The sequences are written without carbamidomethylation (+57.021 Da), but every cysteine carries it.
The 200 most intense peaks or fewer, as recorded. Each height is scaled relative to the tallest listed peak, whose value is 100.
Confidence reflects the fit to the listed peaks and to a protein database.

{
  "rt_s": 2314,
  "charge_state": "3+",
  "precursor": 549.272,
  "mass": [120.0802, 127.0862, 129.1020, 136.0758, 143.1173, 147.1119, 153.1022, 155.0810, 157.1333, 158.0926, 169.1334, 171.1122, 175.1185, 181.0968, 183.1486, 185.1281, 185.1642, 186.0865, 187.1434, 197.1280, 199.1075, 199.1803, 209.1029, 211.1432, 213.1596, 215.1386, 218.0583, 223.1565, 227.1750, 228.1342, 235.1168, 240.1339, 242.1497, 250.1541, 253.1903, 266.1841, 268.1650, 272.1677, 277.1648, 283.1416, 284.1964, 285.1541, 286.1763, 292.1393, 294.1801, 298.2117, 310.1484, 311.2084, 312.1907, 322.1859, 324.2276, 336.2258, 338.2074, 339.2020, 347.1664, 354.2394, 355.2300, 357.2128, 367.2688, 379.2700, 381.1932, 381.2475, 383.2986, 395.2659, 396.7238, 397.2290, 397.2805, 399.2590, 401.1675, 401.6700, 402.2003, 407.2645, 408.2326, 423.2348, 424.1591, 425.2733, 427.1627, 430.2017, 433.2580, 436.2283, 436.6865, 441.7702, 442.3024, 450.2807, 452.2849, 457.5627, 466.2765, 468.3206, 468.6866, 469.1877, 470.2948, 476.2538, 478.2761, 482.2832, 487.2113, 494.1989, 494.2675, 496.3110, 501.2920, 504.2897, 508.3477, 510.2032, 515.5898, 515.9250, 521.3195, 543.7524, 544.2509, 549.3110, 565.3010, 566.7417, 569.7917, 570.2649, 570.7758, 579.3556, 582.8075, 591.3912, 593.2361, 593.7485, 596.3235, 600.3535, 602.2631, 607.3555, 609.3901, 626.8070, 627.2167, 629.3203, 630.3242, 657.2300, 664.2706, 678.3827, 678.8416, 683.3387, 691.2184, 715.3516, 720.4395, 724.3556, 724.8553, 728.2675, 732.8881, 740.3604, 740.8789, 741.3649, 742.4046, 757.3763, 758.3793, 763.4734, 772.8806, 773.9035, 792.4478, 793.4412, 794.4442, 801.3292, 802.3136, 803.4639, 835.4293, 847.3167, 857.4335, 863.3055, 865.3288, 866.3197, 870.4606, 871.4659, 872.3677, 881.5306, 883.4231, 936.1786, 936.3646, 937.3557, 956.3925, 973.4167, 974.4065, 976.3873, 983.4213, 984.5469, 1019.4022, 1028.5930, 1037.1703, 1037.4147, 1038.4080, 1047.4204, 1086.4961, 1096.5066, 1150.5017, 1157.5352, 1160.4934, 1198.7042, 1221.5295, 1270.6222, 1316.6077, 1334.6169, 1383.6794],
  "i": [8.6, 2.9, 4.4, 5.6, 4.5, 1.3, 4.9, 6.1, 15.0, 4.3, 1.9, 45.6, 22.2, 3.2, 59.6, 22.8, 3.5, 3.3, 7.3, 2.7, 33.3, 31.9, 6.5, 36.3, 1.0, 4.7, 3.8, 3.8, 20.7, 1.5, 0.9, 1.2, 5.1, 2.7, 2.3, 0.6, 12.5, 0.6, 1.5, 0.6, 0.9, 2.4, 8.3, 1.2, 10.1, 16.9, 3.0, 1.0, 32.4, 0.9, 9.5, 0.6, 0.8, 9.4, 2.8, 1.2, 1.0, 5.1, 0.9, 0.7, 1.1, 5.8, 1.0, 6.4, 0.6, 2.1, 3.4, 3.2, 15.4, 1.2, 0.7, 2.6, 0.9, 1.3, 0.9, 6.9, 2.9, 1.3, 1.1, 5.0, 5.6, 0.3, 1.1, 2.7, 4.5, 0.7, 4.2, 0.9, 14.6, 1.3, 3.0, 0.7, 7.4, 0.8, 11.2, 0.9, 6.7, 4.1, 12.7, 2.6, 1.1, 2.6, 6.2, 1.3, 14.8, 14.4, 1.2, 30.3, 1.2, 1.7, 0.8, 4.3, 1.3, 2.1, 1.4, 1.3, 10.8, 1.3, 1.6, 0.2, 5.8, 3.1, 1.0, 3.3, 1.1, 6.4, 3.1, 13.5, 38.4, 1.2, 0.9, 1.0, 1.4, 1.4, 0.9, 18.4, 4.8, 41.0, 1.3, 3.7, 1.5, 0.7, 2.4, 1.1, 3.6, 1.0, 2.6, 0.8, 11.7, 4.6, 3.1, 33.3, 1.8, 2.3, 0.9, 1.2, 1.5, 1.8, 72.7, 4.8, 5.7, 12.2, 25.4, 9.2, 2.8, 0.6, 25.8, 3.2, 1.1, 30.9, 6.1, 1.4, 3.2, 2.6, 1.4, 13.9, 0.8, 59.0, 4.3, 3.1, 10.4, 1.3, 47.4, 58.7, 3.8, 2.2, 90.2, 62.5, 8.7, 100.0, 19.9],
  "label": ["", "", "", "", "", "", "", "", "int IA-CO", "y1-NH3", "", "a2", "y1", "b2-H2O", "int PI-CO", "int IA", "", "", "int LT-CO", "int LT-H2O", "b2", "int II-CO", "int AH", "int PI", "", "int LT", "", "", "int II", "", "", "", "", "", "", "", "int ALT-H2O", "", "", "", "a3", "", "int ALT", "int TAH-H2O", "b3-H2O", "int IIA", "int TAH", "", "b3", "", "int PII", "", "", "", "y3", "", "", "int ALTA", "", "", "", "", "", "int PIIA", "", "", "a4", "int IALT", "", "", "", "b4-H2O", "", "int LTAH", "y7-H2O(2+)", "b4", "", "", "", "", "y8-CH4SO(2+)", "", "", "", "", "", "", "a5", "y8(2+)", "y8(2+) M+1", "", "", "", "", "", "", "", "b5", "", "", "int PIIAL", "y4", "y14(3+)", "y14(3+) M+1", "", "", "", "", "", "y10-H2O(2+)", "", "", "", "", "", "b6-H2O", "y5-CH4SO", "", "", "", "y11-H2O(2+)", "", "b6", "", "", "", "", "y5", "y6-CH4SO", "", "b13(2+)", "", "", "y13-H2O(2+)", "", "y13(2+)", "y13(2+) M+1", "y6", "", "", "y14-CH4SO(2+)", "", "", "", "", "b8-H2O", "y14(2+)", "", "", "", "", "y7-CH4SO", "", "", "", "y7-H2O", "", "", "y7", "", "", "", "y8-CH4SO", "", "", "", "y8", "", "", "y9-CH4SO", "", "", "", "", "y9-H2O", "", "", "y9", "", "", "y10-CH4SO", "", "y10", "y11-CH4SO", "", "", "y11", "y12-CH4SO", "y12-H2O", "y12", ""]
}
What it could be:
1. TPIIALTAHAM(+15.99)M(+31.99)GDR (90%)
Modified residues: oxidation on M11 and dioxidation on M12
Molecular formula: C68H116N20O23S2
Calculated monoisotopic mass: 1644.7964 Da
Intensity explained: 74%
Bonds covered: 14 of 14
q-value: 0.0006
Measured neutral mass: 1644.794 Da
Residues whose order the peaks leave open: none

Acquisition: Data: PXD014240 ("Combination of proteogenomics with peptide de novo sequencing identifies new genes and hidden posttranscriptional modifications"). Sample organism: Sordaria macrospora. Recorded for this sample: strain: R19027 (wild type); genotype: wild type; genome: PRJNA391581; material: mycelium; time: 7 days; medium: BMM liquid medium; method: trypsin digestion, pH 8. Protease used: trypsin.